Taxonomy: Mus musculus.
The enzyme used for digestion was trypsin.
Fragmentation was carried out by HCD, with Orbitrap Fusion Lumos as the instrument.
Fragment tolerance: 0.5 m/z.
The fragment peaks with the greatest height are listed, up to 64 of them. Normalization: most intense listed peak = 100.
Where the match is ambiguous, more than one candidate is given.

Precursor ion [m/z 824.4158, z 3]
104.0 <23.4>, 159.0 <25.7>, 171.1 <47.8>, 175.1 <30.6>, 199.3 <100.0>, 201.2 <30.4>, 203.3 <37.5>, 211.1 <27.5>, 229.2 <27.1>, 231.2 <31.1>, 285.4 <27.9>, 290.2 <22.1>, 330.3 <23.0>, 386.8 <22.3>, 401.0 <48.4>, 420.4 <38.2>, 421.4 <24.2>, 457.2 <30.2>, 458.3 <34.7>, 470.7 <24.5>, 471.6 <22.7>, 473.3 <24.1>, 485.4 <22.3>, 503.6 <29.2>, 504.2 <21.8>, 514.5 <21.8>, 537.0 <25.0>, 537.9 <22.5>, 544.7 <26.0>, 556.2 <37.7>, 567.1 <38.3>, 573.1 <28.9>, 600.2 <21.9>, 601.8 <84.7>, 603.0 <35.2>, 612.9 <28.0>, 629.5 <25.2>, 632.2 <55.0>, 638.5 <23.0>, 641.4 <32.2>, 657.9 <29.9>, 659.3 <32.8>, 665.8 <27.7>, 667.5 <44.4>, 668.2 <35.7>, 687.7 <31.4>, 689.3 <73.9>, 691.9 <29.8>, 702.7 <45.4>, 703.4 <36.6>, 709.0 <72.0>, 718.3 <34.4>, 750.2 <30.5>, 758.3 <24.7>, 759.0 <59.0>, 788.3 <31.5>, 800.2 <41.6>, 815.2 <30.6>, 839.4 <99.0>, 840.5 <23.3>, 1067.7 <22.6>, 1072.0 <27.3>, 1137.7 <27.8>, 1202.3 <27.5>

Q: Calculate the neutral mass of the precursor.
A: 2470.226 Da, which is the difference m/z − 1.00728 multiplied by 3.

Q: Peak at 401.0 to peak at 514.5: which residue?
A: The interval measures 113.5 and matches leucine or isoleucine (L/I), residue mass 113.1.

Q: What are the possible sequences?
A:
1. ARGEAAEDLC(cam)EMALDPDLLLLR [very strong, 99%]

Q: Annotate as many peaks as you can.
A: 104.0 (imm(M)), 175.1 (y1), 201.2 (y3 2+), 211.1 (b2-NH3), 401.0 (y3), 420.4 (y7 2+), 514.5 (y4), 537.0 (b10 2+), 556.2 (b6), 601.8 (b11 2+), 667.5 (b12 2+), 702.7 (b13 2+), 800.2 (b8), 839.4 (y7), 840.5 (y7 iso1), 1067.7 (y9), 1202.3 (b11)

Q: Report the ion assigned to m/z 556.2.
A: The ion at m/z 556.2 is b6, corresponding to the first 6 residues (ARGEAA), charge 1+.